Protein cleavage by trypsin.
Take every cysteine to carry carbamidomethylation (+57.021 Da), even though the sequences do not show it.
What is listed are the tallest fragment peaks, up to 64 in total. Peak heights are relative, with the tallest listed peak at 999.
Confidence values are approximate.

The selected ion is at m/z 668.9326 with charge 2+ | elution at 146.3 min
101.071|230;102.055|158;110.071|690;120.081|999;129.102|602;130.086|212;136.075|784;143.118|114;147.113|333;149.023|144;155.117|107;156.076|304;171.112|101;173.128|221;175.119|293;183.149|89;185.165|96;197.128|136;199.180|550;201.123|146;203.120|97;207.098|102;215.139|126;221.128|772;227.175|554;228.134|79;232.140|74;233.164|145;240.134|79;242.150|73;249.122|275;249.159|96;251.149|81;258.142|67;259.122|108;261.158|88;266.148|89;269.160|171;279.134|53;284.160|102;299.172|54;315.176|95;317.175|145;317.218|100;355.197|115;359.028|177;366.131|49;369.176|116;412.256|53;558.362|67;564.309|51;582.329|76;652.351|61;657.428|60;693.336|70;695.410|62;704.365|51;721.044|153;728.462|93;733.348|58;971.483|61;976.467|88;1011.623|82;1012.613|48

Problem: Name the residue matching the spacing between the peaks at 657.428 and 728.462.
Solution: Peak-to-peak difference 71.034; matches alanine (A), residue mass 71.037.

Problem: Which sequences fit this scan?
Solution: {"ILVPSVAVGAIIGK": 0.99}

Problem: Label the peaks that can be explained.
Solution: y1-H2O at 129.10 | y1-NH3 at 130.09 | y1 at 147.11 | a2 at 199.18 | b2 at 227.18 | y3 at 317.22 | y6 at 558.36 | y7 at 657.43 | y8 at 728.46 | y11 at 1011.62

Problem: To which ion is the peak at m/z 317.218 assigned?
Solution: m/z 317.218 is y3: the last 3 residues (IGK), charge 1+.

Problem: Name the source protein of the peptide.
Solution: Rna-binding protein related (A0A3Q0KS80), residues 30 to 43.

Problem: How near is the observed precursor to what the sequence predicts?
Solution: The calculated value is m/z 668.9318, and the resulting error is +1.3 ppm.